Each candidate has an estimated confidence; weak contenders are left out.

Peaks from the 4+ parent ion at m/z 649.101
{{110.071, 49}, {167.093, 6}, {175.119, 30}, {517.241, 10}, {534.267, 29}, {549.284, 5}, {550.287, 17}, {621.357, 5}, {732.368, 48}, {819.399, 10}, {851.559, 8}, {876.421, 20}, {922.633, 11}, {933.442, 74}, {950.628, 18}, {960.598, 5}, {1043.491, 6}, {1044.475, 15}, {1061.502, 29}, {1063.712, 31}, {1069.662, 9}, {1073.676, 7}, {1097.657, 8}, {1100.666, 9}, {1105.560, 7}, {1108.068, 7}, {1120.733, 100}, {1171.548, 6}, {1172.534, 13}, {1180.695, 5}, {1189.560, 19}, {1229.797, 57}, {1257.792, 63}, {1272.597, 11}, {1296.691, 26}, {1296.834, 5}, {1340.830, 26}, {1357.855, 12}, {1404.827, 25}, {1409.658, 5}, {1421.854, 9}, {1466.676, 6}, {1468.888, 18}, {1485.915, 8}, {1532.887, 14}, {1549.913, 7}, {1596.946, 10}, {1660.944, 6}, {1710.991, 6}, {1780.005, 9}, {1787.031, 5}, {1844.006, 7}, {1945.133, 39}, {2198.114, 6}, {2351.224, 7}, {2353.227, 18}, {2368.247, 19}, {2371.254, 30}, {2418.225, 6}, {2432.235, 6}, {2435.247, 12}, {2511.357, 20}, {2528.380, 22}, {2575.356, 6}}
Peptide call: [TMTpro]-K[TMTpro]NVLGHM[Oxidation]QQGGSPTPFDR
How sure: 0.99
PTMs: a TMTpro tag on the N-terminus, a TMTpro tag on K1 and oxidation on M7
Calculated monoisotopic mass: 2592.3728 Da
Share of listed intensity explained: 68%
Cleavages seen: 13 of 17
Source protein: ATP-dependent 6-phosphofructokinase (Pfkm, A0A0G2KBC7)
Organism: Rattus norvegicus
Observed mass: 2592.375 Da
Order not shown by the fragments: K1-N2, P13-T14, P15-D17
Assignments: 1120.733 b5 | 933.442 y9 | 1257.792 b6 | 1229.797 a6 | 110.071 imm H | 732.368 y6 | 1063.712 b4 | 175.119 y1 | 534.267 y4 | 1061.502 y10 | 1340.830 b7-CH4SO | 1404.827 b7 | 876.421 y8 | 1189.560 y11 | 1468.888 b8-CH4SO | 950.628 b3 | 1044.475 y10-NH3 | 1532.887 b8 | 1172.534 y11-NH3 | 1272.597 y12-CH4SO | 922.633 a3 | 819.399 y7 | 1596.946 b9-CH4SO | 517.241 y4-NH3 | 851.559 b2 | 1844.006 b12-H2O | 1660.944 b9 | 1171.548 y11-H2O | 1710.991 b11-CH4SO | 1043.491 y10-H2O | 1466.676 y14-CH4SO | 1409.658 y13-CH4SO

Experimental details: The biological material was derived from Rattus norvegicus. Conditions of this sample: material: hippocampus; time: aged (70 weeks old at start); tmt mix: ethanol gavage and water gavage rats; fraction: 13. Digestion of the proteins employed trypsin. Tandem mass spectra were obtained on Q Exactive HF.